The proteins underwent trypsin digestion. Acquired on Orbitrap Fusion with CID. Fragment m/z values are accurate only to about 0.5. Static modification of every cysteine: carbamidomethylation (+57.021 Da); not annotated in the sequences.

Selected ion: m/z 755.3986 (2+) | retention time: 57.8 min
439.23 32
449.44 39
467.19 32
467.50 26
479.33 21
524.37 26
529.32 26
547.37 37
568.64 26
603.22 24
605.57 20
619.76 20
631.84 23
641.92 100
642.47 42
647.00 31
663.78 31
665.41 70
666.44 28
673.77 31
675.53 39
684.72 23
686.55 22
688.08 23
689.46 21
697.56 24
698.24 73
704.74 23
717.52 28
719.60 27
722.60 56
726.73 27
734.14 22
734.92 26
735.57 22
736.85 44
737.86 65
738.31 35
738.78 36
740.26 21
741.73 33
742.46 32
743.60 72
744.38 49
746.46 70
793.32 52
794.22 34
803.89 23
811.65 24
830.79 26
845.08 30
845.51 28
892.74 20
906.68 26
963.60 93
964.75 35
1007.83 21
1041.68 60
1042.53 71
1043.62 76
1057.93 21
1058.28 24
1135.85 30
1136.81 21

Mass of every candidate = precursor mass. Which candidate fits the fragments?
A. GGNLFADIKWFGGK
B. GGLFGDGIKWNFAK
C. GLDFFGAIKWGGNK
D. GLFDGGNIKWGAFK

B.

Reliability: secure, 99%
Fragment matches: 479.33 = y4, 529.32 = b6-H2O, 547.37 = b6, 568.64 = y10++, 641.92 = y11++, 665.41 = y5, 666.44 = y5 M+1, 717.52 = b8, 746.46 = p-H2O++, 793.32 = y6, 794.22 = y6 M+1, 845.51 = b9, 906.68 = y7, 963.60 = y8, 964.75 = y8 M+1, 1135.85 = y10, 1136.81 = y10 M+1